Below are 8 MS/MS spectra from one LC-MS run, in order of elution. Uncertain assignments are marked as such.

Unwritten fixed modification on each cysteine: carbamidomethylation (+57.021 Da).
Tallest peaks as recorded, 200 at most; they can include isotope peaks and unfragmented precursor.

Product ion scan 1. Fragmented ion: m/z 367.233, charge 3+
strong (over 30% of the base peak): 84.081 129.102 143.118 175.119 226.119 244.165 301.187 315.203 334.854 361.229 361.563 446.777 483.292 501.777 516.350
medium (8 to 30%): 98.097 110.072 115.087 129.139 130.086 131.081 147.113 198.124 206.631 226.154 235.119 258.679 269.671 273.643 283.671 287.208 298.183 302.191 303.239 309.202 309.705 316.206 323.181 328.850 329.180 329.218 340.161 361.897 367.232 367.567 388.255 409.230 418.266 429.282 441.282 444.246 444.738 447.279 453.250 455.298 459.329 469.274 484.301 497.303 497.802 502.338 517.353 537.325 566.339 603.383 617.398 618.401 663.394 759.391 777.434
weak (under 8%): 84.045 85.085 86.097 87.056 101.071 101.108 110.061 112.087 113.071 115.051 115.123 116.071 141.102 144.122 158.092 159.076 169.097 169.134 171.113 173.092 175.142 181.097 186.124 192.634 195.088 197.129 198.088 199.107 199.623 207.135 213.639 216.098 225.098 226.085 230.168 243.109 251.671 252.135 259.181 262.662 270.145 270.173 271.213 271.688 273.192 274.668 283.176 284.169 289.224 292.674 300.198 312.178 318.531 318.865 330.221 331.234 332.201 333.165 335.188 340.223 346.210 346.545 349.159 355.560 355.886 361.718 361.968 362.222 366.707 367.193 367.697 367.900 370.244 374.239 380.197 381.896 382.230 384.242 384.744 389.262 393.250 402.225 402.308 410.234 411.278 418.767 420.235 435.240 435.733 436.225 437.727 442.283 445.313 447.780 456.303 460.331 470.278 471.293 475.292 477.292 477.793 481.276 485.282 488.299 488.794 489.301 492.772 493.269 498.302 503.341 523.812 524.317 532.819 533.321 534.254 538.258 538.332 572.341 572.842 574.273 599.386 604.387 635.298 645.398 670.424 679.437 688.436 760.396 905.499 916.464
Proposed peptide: NKEVLGALKK
P(correct): 0.90
Formula: C49H90N14O14
Calculated monoisotopic mass: 1098.6761 Da
Cleavages seen: 4 of 9
Order not shown by the fragments: K2-L5, A7-K9
Annotation: {"84.045": "immonium E-H2O", "84.081": "immonium K-NH3", "85.085": "immonium K-NH3 13C", "86.097": "immonium L/I", "87.056": "a(1)", "101.108": "immonium K", "113.071": "b(2)-H2O^2", "129.102": "y(1)-H2O", "130.086": "y(1)-NH3", "147.113": "y(1)", "226.119": "b(2)-NH3", "230.168": "y(4)^2", "258.679": "y(5)^2", "259.181": "y(5)^2 13C", "283.671": "b(5)-H2O^2", "292.674": "b(5)^2", "312.178": "b(6)-H2O^2", "329.218": "y(9)^3", "361.229": "precursor-H2O^3", "361.563": "precursor-H2O^3 13C", "361.897": "precursor-H2O^3 13C2", "367.232": "precursor^3", "453.250": "b(4)-H2O", "459.329": "y(4)", "460.331": "y(4) 13C", "477.292": "b(9)^2", "477.793": "b(9)^2 13C", "516.350": "y(5)", "517.353": "y(5) 13C"}

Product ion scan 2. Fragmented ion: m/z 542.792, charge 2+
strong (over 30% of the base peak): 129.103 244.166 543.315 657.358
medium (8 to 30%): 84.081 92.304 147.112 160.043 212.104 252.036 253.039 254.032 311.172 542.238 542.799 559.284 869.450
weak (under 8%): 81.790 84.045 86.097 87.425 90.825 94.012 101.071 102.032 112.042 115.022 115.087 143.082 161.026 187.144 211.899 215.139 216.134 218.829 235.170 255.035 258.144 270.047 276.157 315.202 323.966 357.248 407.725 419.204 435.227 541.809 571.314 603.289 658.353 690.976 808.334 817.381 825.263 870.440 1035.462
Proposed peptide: SKPNVPAESR
P(correct): 0.25
Could also be: KSGRAEPDPK 0.20; something unlisted 0.55
Annotation under the best match: {"84.045": "immonium E-H2O", "84.081": "immonium K-NH3", "216.134": "b(2)", "435.227": "y(8)^2", "559.284": "y(5)", "658.353": "y(6)", "869.450": "y(8)"}

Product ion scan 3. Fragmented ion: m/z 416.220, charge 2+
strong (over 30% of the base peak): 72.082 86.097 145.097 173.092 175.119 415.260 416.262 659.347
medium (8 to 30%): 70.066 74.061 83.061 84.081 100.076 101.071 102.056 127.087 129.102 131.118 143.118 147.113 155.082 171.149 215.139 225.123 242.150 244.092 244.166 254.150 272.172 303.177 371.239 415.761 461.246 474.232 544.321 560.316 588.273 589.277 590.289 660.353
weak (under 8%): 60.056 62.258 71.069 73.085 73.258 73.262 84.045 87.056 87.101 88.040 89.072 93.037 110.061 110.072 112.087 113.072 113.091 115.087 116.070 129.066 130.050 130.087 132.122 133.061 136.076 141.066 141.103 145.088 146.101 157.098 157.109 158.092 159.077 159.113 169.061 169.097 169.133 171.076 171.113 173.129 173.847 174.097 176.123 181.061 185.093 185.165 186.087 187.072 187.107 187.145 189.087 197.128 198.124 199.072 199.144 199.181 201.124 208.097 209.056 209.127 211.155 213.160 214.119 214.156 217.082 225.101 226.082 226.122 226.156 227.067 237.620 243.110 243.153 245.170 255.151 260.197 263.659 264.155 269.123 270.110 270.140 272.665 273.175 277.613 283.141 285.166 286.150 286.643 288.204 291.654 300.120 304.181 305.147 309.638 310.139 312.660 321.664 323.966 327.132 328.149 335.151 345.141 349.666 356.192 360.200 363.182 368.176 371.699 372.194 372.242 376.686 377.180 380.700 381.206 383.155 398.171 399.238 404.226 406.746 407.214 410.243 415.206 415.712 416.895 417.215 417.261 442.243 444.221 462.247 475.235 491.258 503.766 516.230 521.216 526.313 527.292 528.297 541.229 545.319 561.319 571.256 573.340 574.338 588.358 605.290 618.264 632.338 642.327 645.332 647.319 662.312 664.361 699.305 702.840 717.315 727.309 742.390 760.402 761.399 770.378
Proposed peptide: ATDQLQR
P(correct): 0.95
Formula: C33H58N12O13
Calculated monoisotopic mass: 830.4246 Da
Cleavages seen: 5 of 6
Source protein: Syntaxin-12 (Stx12, Q9ER00)
Organism: Mus musculus
Order not shown by the fragments: Q4-L5
Annotation: {"74.061": "immonium T", "84.045": "immonium Q-NH3", "86.097": "immonium L/I", "87.101": "immonium L/I 13C", "88.040": "immonium D", "101.071": "immonium Q", "112.087": "immonium R-NH3", "113.091": "immonium R-NH3 13C", "145.097": "a(2)", "146.101": "a(2) 13C", "155.082": "b(2)-H2O", "157.109": "y(1)-H2O", "158.092": "y(1)-NH3", "173.092": "b(2)", "174.097": "b(2) 13C", "175.119": "y(1)", "176.123": "y(1) 13C", "270.110": "b(3)-H2O", "272.665": "y(4)^2", "285.166": "y(2)-H2O", "286.150": "y(2)-NH3", "303.177": "y(2)", "304.181": "y(2) 13C", "321.664": "y(5)-NH3^2", "327.132": "internal-TDQ-H2O", "345.141": "internal-TDQ", "371.699": "y(6)-H2O^2", "380.700": "y(6)^2", "381.206": "y(6)^2 13C", "398.171": "b(4)-H2O", "399.238": "y(3)-NH3", "407.214": "precursor-H2O^2", "526.313": "y(4)-H2O", "527.292": "y(4)-NH3", "528.297": "y(4)-NH3 13C", "544.321": "y(4)", "545.319": "y(4) 13C", "642.327": "y(5)-NH3", "659.347": "y(5)", "660.353": "y(5) 13C", "742.390": "y(6)-H2O", "760.402": "y(6)", "761.399": "y(6) 13C"}
Probable co-eluting peptide: LQNPSDR (2+, m/z 415.21): b(2) 242.150, b(3) 356.192, y(3) 377.180, y(4) 474.232, y(5) 588.273

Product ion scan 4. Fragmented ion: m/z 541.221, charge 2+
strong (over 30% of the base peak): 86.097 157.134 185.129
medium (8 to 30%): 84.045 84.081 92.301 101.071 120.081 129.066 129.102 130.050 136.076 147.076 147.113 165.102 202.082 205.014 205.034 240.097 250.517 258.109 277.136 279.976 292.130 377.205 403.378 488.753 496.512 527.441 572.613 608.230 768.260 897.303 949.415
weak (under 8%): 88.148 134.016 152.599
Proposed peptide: AIECDECGK
P(correct): 0.98
Formula: C41H68N12O18S2
Calculated monoisotopic mass: 1080.4216 Da
Cleavages seen: 4 of 8
Source protein: Zinc finger X-chromosomal protein (Zfx, P17012)
Organism: Mus musculus
Order not shown by the fragments: A1-I2, D5-G8
Annotation: {"84.045": "immonium E-H2O", "84.081": "immonium K-NH3", "86.097": "immonium L/I", "129.102": "y(1)-H2O", "147.113": "y(1)", "157.134": "a(2)", "185.129": "b(2)", "608.230": "y(5)", "768.260": "y(6)", "897.303": "y(7)"}

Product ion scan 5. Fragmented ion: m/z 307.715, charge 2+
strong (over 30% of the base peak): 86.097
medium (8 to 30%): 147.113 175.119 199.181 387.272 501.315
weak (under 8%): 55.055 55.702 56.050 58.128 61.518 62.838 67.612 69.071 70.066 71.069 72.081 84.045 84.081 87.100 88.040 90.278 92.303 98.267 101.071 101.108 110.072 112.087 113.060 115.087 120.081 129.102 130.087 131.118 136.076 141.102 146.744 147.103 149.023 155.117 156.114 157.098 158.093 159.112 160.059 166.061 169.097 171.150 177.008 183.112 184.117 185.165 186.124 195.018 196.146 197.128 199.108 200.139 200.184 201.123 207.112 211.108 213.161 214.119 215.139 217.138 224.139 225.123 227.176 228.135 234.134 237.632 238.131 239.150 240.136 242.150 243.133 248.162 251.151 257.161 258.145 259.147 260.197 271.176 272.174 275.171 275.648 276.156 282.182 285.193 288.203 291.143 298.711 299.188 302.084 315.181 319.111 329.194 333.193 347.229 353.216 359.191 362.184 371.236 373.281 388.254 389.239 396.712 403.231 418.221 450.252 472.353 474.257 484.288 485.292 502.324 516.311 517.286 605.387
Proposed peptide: not identified

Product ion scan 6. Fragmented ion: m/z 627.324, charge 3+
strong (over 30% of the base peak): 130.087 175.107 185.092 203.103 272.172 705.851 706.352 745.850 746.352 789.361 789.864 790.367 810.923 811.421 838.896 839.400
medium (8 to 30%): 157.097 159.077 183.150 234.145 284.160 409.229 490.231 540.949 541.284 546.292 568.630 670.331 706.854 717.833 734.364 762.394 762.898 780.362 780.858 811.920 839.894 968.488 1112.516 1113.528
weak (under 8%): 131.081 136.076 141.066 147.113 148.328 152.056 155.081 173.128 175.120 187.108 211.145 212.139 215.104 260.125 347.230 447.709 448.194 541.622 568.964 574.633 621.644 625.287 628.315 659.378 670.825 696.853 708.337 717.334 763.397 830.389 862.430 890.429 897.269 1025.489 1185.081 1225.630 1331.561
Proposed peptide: no confident match
Part of the spectrum fits: TTVSGPSHSYQGSQDLSK (3+, m/z 626.97): y(1) 147.113, b(2) 203.103, y(2) 234.145, y(3) 347.230, y(7) 734.364, y(8) 862.430, y(9) 1025.489, y(10) 1112.516

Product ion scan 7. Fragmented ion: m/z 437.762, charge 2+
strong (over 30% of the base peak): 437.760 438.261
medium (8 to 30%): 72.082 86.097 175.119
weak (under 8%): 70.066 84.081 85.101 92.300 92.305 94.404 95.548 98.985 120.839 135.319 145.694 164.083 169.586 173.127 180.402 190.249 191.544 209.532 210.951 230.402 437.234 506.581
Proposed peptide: unidentified

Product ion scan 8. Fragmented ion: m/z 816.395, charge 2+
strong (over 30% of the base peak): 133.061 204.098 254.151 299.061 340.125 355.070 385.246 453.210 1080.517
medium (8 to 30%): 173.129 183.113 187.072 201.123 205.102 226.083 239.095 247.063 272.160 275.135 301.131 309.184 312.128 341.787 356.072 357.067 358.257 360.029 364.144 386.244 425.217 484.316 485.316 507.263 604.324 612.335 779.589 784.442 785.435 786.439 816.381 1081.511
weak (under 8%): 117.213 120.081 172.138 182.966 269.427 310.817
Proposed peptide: LSPEGSVPTCPLCSK
P(correct): 0.60
Could also be: something unlisted 0.40
Annotation: {"173.129": "a(2)", "183.113": "b(2)-H2O", "201.123": "b(2)", "507.263": "y(4)", "604.324": "y(5)"}

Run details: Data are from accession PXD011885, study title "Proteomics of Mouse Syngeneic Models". The sample comes from Mus musculus. Lysis in 100 mM sodium carbonate; 20,000 g pellet as membrane fraction solubilised in RIPA; FASP digestion with trypsin/LysC; nano-LC C18 EASY-Spray column on Q Exactive, label-free (LFQ). The sample: strain: MC38; tumor type: colorectal cancer; extract: membrane-enriched fraction. Protein cleavage by trypsin. Spectra were acquired by HCD fragmentation; the instrument was Q Exactive.